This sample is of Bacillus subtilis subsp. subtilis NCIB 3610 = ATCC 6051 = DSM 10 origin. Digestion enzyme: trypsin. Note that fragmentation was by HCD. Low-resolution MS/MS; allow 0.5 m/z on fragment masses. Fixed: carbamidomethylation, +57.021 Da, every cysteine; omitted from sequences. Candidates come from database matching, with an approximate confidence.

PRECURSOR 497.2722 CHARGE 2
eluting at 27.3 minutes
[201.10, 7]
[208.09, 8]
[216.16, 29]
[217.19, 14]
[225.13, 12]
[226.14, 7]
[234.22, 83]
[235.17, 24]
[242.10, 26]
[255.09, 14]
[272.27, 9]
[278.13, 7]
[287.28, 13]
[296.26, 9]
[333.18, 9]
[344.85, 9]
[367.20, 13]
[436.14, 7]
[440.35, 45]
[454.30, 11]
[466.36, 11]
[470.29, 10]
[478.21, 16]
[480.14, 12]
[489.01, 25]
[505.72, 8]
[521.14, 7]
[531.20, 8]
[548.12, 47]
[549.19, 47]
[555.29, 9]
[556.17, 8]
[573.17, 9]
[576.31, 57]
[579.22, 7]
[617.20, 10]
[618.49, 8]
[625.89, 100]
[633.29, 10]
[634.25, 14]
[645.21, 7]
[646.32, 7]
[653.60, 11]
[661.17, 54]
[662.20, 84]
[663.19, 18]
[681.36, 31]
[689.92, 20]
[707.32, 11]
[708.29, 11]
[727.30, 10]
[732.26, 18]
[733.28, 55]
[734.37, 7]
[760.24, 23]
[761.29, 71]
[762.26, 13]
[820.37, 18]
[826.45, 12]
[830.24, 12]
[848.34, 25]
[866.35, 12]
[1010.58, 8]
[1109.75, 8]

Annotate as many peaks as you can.
234.22 [y2 +SK]; 333.18 [y3 +V]; 272.27 [b2 +DR]; 548.12 [b4 +FE]; 661.17 [b5 +L]; 760.24 [b6 +V]; 255.09 [b2-NH3]; 531.20 [b4-NH3]; 830.24 [b7-NH3]

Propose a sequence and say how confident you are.
#1 DRFELVSK, fairly confident, 90%

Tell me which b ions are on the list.
b2, b4, b5 and b6.

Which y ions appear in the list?
y2 and y3.

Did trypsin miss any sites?
1, after R2.